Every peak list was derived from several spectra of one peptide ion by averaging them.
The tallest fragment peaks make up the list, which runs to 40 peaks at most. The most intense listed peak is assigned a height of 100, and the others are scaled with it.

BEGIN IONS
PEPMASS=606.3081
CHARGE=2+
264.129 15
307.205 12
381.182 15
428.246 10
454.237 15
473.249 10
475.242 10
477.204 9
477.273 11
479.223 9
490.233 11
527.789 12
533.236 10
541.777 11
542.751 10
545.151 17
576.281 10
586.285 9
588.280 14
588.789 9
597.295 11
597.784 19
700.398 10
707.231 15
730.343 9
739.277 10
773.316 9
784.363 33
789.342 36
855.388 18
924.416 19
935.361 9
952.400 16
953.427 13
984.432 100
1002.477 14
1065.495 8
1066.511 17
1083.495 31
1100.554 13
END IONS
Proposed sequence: KVEASC[Carbamidomethyl]NYLK
Estimated confidence: 99%
Elemental formula: C52H86N14O17S
Calculated mass: 1210.6016 Da
Bonds covered: 7 of 9
Order not fixed by the main ion series: S5-N7
Annotation: 784.363 = y6, 855.388 = y7, 984.432 = y8, 1083.495 = y9, 428.246 = b4, 789.342 = b7, 952.400 = b8, 1065.495 = b9, 533.236 = b9²⁺, 935.361 = b8-NH3, 924.416 = a8, 597.295 = precursor-H2O²⁺, 597.784 = precursor-NH3²⁺

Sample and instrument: The sample under study is from Zea mays. Fragmentation was done with CID.